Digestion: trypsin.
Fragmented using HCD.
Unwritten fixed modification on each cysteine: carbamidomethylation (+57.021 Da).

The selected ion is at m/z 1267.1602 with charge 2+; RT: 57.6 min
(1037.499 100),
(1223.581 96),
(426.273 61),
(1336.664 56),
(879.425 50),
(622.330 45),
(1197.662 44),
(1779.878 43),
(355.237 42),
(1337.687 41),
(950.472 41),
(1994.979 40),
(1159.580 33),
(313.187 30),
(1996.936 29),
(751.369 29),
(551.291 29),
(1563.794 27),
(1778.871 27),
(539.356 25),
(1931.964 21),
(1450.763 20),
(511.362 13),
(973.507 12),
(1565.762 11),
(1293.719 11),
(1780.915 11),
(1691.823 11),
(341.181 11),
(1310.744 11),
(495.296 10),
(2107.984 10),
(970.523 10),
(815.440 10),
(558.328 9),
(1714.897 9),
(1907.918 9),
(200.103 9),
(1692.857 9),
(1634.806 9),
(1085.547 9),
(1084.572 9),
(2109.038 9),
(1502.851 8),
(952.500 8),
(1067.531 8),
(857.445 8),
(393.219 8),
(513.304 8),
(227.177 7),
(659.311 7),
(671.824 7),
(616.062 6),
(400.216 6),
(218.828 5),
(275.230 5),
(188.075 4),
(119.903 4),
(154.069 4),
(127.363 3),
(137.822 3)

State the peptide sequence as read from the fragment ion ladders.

The precursor has m/z 1267.1602 and charge 2+, which gives a neutral mass of 2532.306 Da.

Take water plus a proton (19.018) as the start and read the y series from the C-terminus:
y 393.219: +374.201 = unidentified residues
y 551.291: +158.072 = tentatively A + S, or G + T, order unknown
y 622.330: +71.039 = A
y 751.369: +129.039 = E
y 879.425: +128.056 = tentatively Q, or A + G, order unknown
y 950.472: +71.047 = A
y 1037.499: +87.027 = S
y 1223.581: +186.082 = W
y 1336.664: +113.083 = L/I
y 1563.794: +227.130 = tentatively A + R, or L/I + N, or Q + V, order unknown
y 1778.871: +215.077 = tentatively N + T, or Q + S, order unknown
y 1907.918: +129.047 = E
Delta (MH+ - last y): 625.40 = unidentified residues

The b ladder begins at 1.007 (a proton) and is read from the N-terminus:
b2 227.177: +226.170 = maybe L/I + L/I
b3 355.237: +128.060 = Q
b4 426.273: +71.036 = A
b5 539.356: +113.083 = L/I
b 970.523: +431.167 = unidentified residues
b 1084.572: +114.049 = N
b 1197.662: +113.090 = L/I
b 1310.744: +113.082 = L/I

Across the two ladders, b 539.356 to the complement of y 1907.918: 87.05 = S

Combined: <gap 226.170>QALSE<gap 215.077>NLLWSA<gap 128.056>EA<gap 158.072><gap 374.201>. These steps give only the mass of each gap. L is written for L/I.

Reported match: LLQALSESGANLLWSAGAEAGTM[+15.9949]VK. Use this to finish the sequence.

LL weighs 226.168, for the gap of 226.170.
SGA weighs 215.091, for the gap of 215.077.
GA weighs 128.059, for the gap of 128.056.
GT weighs 158.069, for the gap of 158.072.
M[+15.9949]VK weighs 374.199, for the gap of 374.201.
The whole peptide comes to 2532.289 Da, against 2532.306 measured.

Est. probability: 0.99
Assigned peaks:
ion	m/z
y3	393.219
y5	551.291
y6	622.330
y7	751.369
y9	879.425
y10	950.472
y11	1037.499
y12	1223.581
y13	1336.664
y15	1563.794
y16	1634.806
y17	1691.823
y18	1778.871
y19	1907.918
y20	1994.979
b2	227.177
b3	355.237
b4	426.273
b5	539.356
b10	970.523
b11	1084.572
b12	1197.662
b13	1310.744
y6-CH4SO	558.328
y11-CH4SO	973.507
y12-CH4SO	1159.580
b10-H2O	952.500
b11-NH3	1067.531
b13-NH3	1293.719
a5	511.362
int QA	200.103
int LQA	313.187
y18 13C	1779.878